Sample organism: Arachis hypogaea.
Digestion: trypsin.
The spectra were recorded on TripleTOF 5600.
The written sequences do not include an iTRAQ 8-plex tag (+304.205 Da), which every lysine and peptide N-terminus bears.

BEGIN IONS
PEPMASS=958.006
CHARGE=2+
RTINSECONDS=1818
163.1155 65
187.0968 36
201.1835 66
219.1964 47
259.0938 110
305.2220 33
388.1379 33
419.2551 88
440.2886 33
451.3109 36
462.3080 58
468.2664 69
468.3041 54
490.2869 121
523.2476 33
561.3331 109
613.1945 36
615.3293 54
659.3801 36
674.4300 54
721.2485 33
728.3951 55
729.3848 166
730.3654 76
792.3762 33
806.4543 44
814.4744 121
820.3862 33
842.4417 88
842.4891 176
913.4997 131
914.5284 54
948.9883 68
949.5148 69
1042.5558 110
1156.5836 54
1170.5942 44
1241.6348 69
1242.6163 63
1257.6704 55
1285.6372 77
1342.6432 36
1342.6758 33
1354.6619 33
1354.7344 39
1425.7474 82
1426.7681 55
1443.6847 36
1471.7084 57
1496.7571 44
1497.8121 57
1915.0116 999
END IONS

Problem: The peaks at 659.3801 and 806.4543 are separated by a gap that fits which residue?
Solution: Gap: 147.0742 | Match: phenylalanine (F) | Residue mass: 147.0684

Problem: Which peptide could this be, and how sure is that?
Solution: NAAIANSYFVASINR (prob. 99%)

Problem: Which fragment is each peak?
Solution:
mz,ion
659.3801,y6
806.4543,y7
1170.5942,y10
1241.6348,y11
1354.7344,y12
1425.7474,y13
1496.7571,y14
419.2551,b1
490.2869,b2
561.3331,b3
1426.7681,b11
949.5148,p-NH3(2+)

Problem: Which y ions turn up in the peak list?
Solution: y6, y7, y10, y11, y12, y13 and y14.

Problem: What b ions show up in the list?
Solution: b1, b2, b3 and b11.